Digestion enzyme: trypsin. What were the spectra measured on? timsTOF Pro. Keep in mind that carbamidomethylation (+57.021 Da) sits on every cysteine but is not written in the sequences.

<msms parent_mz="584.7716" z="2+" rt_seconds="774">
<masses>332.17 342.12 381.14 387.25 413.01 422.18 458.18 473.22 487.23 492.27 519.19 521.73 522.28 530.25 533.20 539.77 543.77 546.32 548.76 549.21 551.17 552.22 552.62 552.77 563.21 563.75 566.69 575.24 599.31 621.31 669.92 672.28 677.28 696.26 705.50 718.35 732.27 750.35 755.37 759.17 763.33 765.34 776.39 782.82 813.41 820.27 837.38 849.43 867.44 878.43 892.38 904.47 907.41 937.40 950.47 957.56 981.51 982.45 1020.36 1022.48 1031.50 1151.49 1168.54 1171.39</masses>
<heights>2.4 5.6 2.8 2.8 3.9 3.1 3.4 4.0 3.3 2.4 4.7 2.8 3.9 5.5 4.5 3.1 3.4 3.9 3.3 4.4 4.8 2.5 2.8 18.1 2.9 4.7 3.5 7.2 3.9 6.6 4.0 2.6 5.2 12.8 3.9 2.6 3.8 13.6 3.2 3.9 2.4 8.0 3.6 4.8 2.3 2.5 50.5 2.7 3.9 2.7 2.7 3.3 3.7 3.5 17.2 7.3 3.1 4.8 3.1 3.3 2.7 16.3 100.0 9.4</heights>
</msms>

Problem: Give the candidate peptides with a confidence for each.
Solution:
1) M(+15.99)AISEEM(+15.99)LGR (99%)

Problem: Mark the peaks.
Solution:
y4	492.27
y5	621.31
y6	750.35
y7	837.38
y8	950.47
b3	332.17
b6	677.28
b8	937.40
precursor-CH4SO²⁺	552.77
precursor	1168.54

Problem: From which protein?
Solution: Vacuolar proton pump subunit B (L916_09363, W2J0F8), residues 101 to 110 (not unique: other genes encoding it, 1).